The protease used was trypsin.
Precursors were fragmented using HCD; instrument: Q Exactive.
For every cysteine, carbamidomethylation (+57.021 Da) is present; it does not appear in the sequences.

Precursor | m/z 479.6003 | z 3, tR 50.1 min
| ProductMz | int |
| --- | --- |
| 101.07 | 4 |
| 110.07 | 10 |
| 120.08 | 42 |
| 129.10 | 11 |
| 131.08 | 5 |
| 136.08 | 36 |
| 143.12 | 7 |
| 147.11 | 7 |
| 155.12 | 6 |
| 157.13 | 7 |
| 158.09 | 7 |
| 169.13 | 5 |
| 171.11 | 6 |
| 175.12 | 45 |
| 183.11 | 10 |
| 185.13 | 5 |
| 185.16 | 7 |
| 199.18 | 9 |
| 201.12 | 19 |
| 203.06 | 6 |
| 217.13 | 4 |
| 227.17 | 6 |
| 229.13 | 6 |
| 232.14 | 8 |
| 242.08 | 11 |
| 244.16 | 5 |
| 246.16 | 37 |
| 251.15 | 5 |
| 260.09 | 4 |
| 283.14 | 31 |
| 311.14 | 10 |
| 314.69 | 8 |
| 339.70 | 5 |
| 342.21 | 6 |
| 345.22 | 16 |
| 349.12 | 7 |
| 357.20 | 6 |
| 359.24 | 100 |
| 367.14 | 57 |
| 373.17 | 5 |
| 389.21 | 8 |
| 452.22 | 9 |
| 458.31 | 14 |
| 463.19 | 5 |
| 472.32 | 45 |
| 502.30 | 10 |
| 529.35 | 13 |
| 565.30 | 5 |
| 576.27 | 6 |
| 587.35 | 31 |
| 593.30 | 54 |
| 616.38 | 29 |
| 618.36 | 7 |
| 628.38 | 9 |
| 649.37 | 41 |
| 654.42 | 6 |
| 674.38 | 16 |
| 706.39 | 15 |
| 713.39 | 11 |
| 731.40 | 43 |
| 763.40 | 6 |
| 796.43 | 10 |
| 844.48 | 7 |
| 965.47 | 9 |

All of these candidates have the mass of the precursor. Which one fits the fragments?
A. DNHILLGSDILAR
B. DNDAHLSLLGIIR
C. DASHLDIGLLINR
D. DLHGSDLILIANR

Candidate A, DNHILLGSDILAR. Matching the b and y ions to the spectrum gives 12 for A, 2 for B, 1 for C and 1 for D.

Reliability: 0.99
Interpreted peaks:
ion	m/z
y3	359.24
b3	367.14
b5	593.30
y4	472.32
y1	175.12
y7	731.40
y2	246.16
y5	587.35
y6	674.38
b6	706.39
y7-H2O	713.39
int(GSD-H2O)	242.08
imm(H)	110.07
int(IL-CO)	199.18
b9	965.47
y1-NH3	158.09
int(LG-CO)	143.12
y8	844.48
b3-H2O	349.12
int(LA-CO)	157.13
y7-H2O²⁺	357.20
y2-NH3	229.13
b5-NH3	576.27
y3-NH3	342.21
int(IL)	227.17
int(LG)	171.11
int(SD)	203.06
int(LGSD)	373.17
b4-NH3	463.19
int(LA)	185.13
int(HI)	251.15
int(GSD)	260.09